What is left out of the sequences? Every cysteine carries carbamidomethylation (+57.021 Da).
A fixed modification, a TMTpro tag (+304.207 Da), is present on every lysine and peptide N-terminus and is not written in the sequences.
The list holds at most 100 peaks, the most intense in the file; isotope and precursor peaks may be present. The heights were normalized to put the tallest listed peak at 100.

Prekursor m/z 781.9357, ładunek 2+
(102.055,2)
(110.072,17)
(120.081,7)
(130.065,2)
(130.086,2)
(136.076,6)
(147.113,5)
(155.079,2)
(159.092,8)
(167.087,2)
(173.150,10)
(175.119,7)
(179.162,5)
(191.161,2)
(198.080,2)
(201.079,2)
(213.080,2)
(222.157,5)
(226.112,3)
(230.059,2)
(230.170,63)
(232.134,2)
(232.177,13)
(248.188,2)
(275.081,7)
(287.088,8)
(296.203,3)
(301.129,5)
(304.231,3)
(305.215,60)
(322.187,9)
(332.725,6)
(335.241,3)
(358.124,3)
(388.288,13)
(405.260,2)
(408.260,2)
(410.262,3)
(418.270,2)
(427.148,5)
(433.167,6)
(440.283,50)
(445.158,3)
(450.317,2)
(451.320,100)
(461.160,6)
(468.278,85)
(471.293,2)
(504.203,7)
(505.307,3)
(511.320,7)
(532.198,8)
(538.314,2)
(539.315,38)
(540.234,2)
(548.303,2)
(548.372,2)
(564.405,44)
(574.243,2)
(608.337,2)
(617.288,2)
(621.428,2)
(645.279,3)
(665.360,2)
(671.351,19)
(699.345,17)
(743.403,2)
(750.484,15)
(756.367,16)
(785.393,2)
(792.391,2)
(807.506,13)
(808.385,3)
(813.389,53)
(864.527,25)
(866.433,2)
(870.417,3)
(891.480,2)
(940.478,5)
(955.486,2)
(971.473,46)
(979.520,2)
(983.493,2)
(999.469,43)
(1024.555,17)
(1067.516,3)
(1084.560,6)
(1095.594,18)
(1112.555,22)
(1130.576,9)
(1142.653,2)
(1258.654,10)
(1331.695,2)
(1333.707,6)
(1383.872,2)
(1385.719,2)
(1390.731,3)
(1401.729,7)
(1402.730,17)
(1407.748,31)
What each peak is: y1 (451.320), b1 (468.278), intact tag (305.215), b5 (813.389), a1 (440.283), a6 (971.473), y2 (564.405), b6 (999.469), b2 (539.315), y5 (864.527), b7 (1112.555), a3 (671.351), y7 (1095.594), y6 (1024.555), b3 (699.345), b4 (756.367), y3 (750.484), y4 (807.506), imm W (159.092), int CGG (275.081), a2 (511.320), int CGGW (461.160), imm Y (136.076), a7 (1084.560), int GGW (301.129), a5 (785.393), y7^2 (548.303)
Call: YACGGWLK
How sure: 75%
Also possible: YACGGWIK (confidence 20%)
Precursor neutral mass: 1561.857 Da

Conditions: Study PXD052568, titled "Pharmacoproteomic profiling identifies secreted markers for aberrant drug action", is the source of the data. Source organism: Homo sapiens. Cleavage enzyme: trypsin.